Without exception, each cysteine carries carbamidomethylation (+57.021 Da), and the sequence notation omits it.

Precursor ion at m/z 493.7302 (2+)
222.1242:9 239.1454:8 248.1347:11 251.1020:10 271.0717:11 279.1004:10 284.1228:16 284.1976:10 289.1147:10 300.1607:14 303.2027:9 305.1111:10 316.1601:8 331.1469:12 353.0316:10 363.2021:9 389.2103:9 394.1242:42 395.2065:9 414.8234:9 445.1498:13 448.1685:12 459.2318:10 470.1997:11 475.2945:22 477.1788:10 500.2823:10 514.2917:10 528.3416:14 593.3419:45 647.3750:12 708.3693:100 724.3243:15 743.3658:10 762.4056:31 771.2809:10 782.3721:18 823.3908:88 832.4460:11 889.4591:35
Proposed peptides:
1. YDDVYGRV (0.90)
Formula: C44H63N11O15
Intensity explained: 41%
Protein match: mannose-1-phosphate guanylyltransferase (BruAb2_0834, Q577F7)
Observed mass: 985.446 Da
Stretches of unproven order: V4-V8
Identified fragments: 251.1020 a2; 279.1004 b2; 394.1242 b3; 593.3419 y5; 708.3693 y6; 823.3908 y7

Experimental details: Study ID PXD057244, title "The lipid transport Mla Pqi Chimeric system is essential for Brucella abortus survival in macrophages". The analysed material came from Brucella abortus. Recorded for this sample: material: cell lysate; extract: Strep-tag affinity pull-down of MpcA (MagStrep XT beads). Digestion enzyme: trypsin. Recorded on timsTOF Pro.